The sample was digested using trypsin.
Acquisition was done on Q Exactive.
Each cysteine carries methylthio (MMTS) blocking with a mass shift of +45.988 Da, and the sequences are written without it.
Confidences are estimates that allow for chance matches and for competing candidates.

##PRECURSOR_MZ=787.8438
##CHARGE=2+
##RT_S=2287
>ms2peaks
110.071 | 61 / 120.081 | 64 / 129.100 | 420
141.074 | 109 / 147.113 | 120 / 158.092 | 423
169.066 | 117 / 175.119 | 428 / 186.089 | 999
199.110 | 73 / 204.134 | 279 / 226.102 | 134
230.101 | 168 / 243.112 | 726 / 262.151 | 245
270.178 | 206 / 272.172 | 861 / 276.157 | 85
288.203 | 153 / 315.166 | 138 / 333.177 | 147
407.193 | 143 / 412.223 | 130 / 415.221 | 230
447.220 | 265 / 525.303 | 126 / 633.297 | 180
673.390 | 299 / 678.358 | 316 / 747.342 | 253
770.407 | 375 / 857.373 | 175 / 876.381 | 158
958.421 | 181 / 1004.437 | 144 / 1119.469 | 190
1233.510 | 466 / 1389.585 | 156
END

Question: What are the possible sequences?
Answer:
#1 NAGVNDQENWNEGK, 0.99

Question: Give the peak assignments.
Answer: 147.113: y1, 158.092: a2, 186.089: b2, 204.134: y2, 243.112: b3, 315.166: y3-H2O, 333.177: y3, 447.220: y4, 633.297: y5, 747.342: y6, 876.381: y7, 1004.437: y8, 1119.469: y9, 1233.510: y10, 1389.585: y12

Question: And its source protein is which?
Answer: Cytosol aminopeptidase (LAP3, A0A8V0YG48), residues 131 to 144 (shared; other genes: 1).

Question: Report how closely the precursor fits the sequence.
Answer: The m/z should be 787.8451 in theory, so the error is -1.7 ppm.

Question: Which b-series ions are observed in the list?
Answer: b2 and b3.

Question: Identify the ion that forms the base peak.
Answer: m/z 186.089 is labelled b2, which refers to the first 2 residues (NA), charge 1+.